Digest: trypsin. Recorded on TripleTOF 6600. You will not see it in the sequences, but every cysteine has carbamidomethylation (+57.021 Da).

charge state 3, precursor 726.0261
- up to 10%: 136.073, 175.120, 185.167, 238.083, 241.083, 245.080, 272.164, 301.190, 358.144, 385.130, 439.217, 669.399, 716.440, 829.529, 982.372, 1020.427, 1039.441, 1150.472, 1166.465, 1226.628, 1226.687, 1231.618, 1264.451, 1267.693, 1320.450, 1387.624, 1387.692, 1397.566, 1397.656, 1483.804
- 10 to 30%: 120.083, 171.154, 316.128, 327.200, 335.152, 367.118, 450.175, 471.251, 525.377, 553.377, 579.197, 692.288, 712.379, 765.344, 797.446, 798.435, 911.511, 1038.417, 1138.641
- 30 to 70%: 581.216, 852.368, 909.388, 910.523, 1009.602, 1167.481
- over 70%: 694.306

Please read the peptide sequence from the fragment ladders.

The precursor appears at m/z 726.0261 with charge 3+; its neutral mass is 2175.056 Da.

The y-ion series, read from the C-terminus, with a start of 19.018 (water plus a proton):
y1 175.120: +156.102 = R
y2 335.152: +160.032 = C(+57.02)
y3 450.175: +115.023 = D
y4 581.216: +131.041 = M
y5 694.306: +113.090 = L/I
y6 765.344: +71.038 = A
y7 852.368: +87.024 = S
y8 909.388: +57.020 = G
y9 1038.417: +129.029 = E
Delta (MH+ - last y): 1137.65 = a stretch of undetermined residues

The b ladder begins at 1.007 (a proton) and is read from the N-terminus:
b 327.200: +326.193 = a stretch of undetermined residues
b 553.377: +226.177 = a gap consistent with L/I + L/I
b 797.446: +244.069 = possibly D + E, or M(+15.99) + P
b 910.523: +113.077 = L/I
b 1009.602: +99.079 = V
b 1138.641: +129.039 = E
b 1267.693: +129.052 = E

That gives {326.193}{226.177}{244.069}LVEEGSALMDCR; these steps do not settle the rest. Read L as L or I.

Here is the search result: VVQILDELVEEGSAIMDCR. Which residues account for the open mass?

VVQ accounts for the 326.193 gap (calc. 326.195).
IL accounts for the 226.177 gap (calc. 226.168).
DE accounts for the 244.069 gap (calc. 244.070).
Total: 2175.055 Da calculated, 2175.056 Da from the precursor.

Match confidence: near certain
Labelled peaks: 694.306 -> y_5, 909.388 -> y_8, 581.216 -> y_4, 910.523 -> b_8, 1009.602 -> b_9, 852.368 -> y_7, 1167.481 -> y_10, 335.152 -> y_2, 765.344 -> y_6, 1038.417 -> y_9, 797.446 -> b_7, 553.377 -> b_5, 327.200 -> b_3, 1138.641 -> b_10, 450.175 -> y_3, 525.377 -> a_5, 272.164 -> int SAI, 1020.427 -> y_9-H2O, 1150.472 -> y_10-NH3, 1267.693 -> b_11, 175.120 -> y_1, 245.080 -> int DE